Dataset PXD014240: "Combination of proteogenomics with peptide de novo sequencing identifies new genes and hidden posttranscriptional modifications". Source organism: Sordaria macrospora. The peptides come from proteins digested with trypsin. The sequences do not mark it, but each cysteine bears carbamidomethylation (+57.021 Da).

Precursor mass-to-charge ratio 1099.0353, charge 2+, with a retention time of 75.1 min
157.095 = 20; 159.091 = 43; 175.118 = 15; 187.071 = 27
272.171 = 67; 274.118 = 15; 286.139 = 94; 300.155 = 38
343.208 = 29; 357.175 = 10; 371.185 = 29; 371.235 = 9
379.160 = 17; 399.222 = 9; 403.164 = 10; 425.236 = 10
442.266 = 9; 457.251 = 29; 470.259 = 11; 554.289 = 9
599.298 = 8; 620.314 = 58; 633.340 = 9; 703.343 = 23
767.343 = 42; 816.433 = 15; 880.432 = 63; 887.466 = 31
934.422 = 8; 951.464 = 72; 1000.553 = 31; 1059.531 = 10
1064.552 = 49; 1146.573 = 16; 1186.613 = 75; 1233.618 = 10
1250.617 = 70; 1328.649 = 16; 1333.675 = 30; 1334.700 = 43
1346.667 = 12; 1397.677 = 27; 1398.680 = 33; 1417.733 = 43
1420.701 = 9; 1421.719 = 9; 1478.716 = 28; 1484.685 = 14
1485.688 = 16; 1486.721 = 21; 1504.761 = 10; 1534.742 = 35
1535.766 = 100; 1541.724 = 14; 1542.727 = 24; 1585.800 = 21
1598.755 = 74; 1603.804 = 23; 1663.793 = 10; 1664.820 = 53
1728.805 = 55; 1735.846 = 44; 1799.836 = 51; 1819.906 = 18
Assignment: VGEIAEGGSFGELALM(ox)YNAPR
ID confidence: firm
Modifications: oxidation on M16
Formula: C96H149N25O32S
Mass error: +1.8 ppm
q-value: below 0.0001
Neutral mass: 2196.056 Da
Residues the ladder does not order: V1-G2, G8-S9, G11-E12
Interpreted peaks:
157.095 = 20 <b2>; 159.091 = 43 <unassigned>; 175.118 = 15 <y1>; 187.071 = 27 <unassigned>
272.171 = 67 <y2>; 274.118 = 15 <unassigned>; 286.139 = 94 <b3>; 300.155 = 38 <int GEI>
343.208 = 29 <y3>; 357.175 = 10 <unassigned>; 371.185 = 29 <unassigned>; 371.235 = 9 <unassigned>
379.160 = 17 <unassigned>; 399.222 = 9 <b4>; 403.164 = 10 <unassigned>; 425.236 = 10 <unassigned>
442.266 = 9 <a5>; 457.251 = 29 <y4>; 470.259 = 11 <b5>; 554.289 = 9 <unassigned>
599.298 = 8 <b6>; 620.314 = 58 <y5>; 633.340 = 9 <unassigned>; 703.343 = 23 <unassigned>
767.343 = 42 <y6>; 816.433 = 15 <y7-CH4SO>; 880.432 = 63 <y7>; 887.466 = 31 <y8-CH4SO>
934.422 = 8 <unassigned>; 951.464 = 72 <y8>; 1000.553 = 31 <y9-CH4SO>; 1059.531 = 10 <unassigned>
1064.552 = 49 <y9>; 1146.573 = 16 <unassigned>; 1186.613 = 75 <y11-CH4SO>; 1233.618 = 10 <unassigned>
1250.617 = 70 <y11>; 1328.649 = 16 <unassigned>; 1333.675 = 30 <unassigned>; 1334.700 = 43 <unassigned>
1346.667 = 12 <unassigned>; 1397.677 = 27 <y12>; 1398.680 = 33 <y12 isotope>; 1417.733 = 43 <unassigned>
1420.701 = 9 <unassigned>; 1421.719 = 9 <unassigned>; 1478.716 = 28 <unassigned>; 1484.685 = 14 <unassigned>
1485.688 = 16 <unassigned>; 1486.721 = 21 <unassigned>; 1504.761 = 10 <unassigned>; 1534.742 = 35 <unassigned>
1535.766 = 100 <unassigned>; 1541.724 = 14 <y14>; 1542.727 = 24 <y14 isotope>; 1585.800 = 21 <unassigned>
1598.755 = 74 <y15>; 1603.804 = 23 <unassigned>; 1663.793 = 10 <y16-CH4SO>; 1664.820 = 53 <unassigned>
1728.805 = 55 <unassigned>; 1735.846 = 44 <unassigned>; 1799.836 = 51 <unassigned>; 1819.906 = 18 <unassigned>
Likely also present: VLGPEHPDTLSSLASVSEWSS/2 at m/z 1099.54, with y3 379.160, b11 1146.573, b14 1417.733, b15 1504.761, b18 1819.906